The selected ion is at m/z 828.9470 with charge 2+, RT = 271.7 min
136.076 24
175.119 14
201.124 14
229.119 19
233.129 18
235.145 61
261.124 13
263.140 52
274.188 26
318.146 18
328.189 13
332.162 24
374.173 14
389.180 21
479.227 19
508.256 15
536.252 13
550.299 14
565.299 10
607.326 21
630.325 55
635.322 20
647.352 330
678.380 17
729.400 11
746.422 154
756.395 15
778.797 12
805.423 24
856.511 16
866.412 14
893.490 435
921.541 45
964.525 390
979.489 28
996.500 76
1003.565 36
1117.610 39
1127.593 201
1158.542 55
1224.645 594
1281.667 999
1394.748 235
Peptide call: VYIGPYAFVPFEVR
Probability correct: 99%
Alternatives: none close
Molecular formula: C83H117N17O19; Bonds covered: 11 of 13; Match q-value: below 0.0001
Interpreted peaks: imm Y = 136.076, y1+ = 175.119, int. EV-CO = 201.124, int. EV = 229.119, int. PY-CO = 233.129, a2+ = 235.145, int. PY = 261.124, b2+ = 263.140, y2+ = 274.188, int. GPY = 318.146, int. PYA = 332.162, int. PFE = 374.173, int. GPYA = 389.180, int. PYAF = 479.227, y4+ = 550.299, y5-NH3+ = 630.325, y5+ = 647.352, y6-NH3+ = 729.400, y6+ = 746.422, y7+ = 893.490, y8+ = 964.525, y9+ = 1127.593, y10+ = 1224.645, y11+ = 1281.667, y12+ = 1394.748

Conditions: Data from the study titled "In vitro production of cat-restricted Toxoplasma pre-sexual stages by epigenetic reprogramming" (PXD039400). The study's record names Homo sapiens and Toxoplasma gondii RH. The sample: strain: RH AP2XII-1 mAID / AP2XI-2 mAID; material: infected human foreskin fibroblast cells; genotype: AP2XII-1 and AP2XI-2 conditional double knockdown (auxin-inducible degron); treatment: indole-3-acetic acid (AP2 depletion); time: 48 h; medium: DMEM with 10% fetal bovine serum. Cleaved with trypsin. MS/MS acquired on Q Exactive HF.